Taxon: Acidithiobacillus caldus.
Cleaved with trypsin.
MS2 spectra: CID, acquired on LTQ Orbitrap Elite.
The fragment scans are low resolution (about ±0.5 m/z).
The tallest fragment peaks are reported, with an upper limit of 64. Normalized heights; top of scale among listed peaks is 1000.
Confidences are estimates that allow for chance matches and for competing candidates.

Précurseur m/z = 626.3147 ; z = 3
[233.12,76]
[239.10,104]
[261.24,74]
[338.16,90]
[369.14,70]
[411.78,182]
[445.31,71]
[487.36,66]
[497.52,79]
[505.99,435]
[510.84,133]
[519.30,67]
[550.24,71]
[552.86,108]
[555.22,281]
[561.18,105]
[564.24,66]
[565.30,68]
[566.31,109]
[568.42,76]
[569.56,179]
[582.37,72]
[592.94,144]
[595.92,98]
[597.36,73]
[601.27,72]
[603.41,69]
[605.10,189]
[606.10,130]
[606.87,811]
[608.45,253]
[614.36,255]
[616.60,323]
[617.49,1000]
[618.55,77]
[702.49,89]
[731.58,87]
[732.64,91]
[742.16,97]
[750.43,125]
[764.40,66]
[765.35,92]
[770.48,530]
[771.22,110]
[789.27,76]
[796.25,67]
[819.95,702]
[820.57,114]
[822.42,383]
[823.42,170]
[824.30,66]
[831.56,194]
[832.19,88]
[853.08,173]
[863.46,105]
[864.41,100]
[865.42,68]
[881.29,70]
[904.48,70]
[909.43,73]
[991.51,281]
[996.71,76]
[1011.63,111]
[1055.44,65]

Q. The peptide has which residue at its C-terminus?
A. It is arginine (R).

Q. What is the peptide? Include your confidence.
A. THVGGIANMSSPAVWHGR - 99%

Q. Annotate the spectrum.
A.
- 239.10: b2
- 338.16: b3
- 369.14: y3
- 411.78: y7++
- 519.30: b11-H2O++
- 555.22: y4
- 564.24: y10++
- 565.30: b6
- 592.94: y17+++
- 603.41: b13-H2O++
- 742.16: y14++
- 750.43: b8
- 770.48: y15++
- 819.95: y16++
- 822.42: y7
- 863.46: b9-H2O
- 881.29: b9
- 909.43: y8
- 1055.44: b11

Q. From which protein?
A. TetH (tetH, A4ZV25), residues 283 to 300.

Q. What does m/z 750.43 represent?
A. Assignment for m/z 750.43: b8, i.e. the first 8 residues (THVGGIAN), charge 1+.

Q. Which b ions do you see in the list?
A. b2, b3, b6, b8, b9 and b11.

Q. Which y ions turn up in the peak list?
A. y3, y4, y7, y8, y10, y14, y15, y16 and y17.